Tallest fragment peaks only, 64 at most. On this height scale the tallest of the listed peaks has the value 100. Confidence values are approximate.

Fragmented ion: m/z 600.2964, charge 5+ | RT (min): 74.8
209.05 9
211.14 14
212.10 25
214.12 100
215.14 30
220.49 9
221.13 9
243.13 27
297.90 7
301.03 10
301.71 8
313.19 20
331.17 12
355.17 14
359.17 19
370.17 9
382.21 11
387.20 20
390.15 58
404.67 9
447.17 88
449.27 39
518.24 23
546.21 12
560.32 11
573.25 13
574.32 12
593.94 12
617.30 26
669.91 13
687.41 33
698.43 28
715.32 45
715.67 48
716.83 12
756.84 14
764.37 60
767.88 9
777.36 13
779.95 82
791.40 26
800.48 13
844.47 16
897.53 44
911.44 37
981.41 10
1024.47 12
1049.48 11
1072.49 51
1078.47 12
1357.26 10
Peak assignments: 764.37 is y6 | 1072.49 is y17^2+ | 715.32 is y17^3+ | 911.44 is y7 | 617.30 is y5 | 518.24 is y4 | 387.20 is y3 | 313.19 is internal-VVN | 756.84 is y12^2+ | 370.17 is y3-17
Proposed peptide: AVVNVWGKPPYHHSEFTHFFVMPDR [0.90]
Modified residues: none
Molecular formula: C142H197N37O34S
Theoretical neutral mass: 2996.4544 Da
Bonds covered: 7 of 24
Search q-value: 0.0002
Protein match: Uncharacterized protein (NITMOv2_3422, A0A0K2GG25)
Residues: 71-95
Organism: Nitrospira moscoviensis
Precursor neutral mass: 2996.446 Da
Order not shown by the fragments: A1-K8, P9-H13, S14-H18, P23-R25

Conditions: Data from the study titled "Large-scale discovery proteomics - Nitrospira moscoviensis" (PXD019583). organism=Nitrospira moscoviensis. The sample: run type: fraction series; strain: M-1; genome: NZ_CP011801.1; material: cells; medium: NOB mineral salts medium with nitrite; setting: membrane bioreactor, steady state; extract: soluble protein fraction, high pH reversed-phase fractionated; fraction: high pH fraction 8. Proteolytic enzyme: trypsin. The data come from Q Exactive.